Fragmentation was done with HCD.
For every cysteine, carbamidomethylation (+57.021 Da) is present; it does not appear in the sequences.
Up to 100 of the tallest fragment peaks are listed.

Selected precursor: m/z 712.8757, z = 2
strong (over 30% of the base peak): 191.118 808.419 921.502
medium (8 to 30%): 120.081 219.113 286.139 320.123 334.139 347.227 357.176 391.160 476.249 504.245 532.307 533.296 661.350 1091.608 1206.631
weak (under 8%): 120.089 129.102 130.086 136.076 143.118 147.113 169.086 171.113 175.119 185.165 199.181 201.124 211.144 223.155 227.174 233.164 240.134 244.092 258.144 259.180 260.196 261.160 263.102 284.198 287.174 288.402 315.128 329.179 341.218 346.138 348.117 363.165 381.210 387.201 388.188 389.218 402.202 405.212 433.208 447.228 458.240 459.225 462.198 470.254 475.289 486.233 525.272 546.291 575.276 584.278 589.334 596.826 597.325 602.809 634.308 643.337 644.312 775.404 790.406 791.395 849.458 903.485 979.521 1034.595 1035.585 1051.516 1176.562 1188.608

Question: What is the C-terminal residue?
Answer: That is lysine (K).

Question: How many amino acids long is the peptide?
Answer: 13 residues.

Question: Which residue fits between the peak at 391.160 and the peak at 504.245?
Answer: Spacing 113.085 -> leucine or isoleucine (L/I), residue mass 113.084.

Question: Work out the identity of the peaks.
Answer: [(120.081, "imm. F"), (129.102, "y1-H2O"), (130.086, "y1-NH3"), (143.118, "int GI-CO"), (147.113, "y1"), (171.113, "int GI"), (191.118, "a2"), (199.181, "int II-CO"), (201.124, "int SL"), (219.113, "b2"), (227.174, "int II"), (233.164, "int IF-CO"), (260.196, "y2"), (261.160, "int IF"), (263.102, "int FD"), (284.198, "int GII"), (286.139, "int DGI"), (315.128, "int Q[Deamidated]GQ"), (320.123, "int FDG"), (329.179, "int QSL"), (334.139, "b3"), (347.227, "y3"), (363.165, "a4"), (391.160, "b4"), (433.208, "int FDGI"), (462.198, "int FQ[Deamidated]GQ"), (475.289, "y4"), (476.249, "a5"), (486.233, "b5-H2O"), (504.245, "b5"), (532.307, "y5"), (643.337, "y6-H2O"), (661.350, "y6"), (790.406, "y7-H2O"), (791.395, "y7-NH3"), (808.419, "y7"), (903.485, "y8-H2O"), (921.502, "y8"), (1034.595, "y9"), (1091.608, "y10"), (1206.631, "y11")]

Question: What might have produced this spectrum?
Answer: AFDGIIFQ[Deamidated]GQSLK (90%); else AFDGIIFQGQ[Deamidated]SLK (5%)

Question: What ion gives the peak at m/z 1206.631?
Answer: m/z 1206.631 is y11: the last 11 residues (DGIIFQGQSLK), charge 1+.

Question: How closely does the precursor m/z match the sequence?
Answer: Taking 712.8746 as the calculated m/z, the error equals +1.5 ppm.

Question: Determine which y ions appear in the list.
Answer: y1, y2, y3, y4, y5, y6, y7, y8, y9, y10 and y11.

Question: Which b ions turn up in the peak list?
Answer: b2, b3, b4 and b5.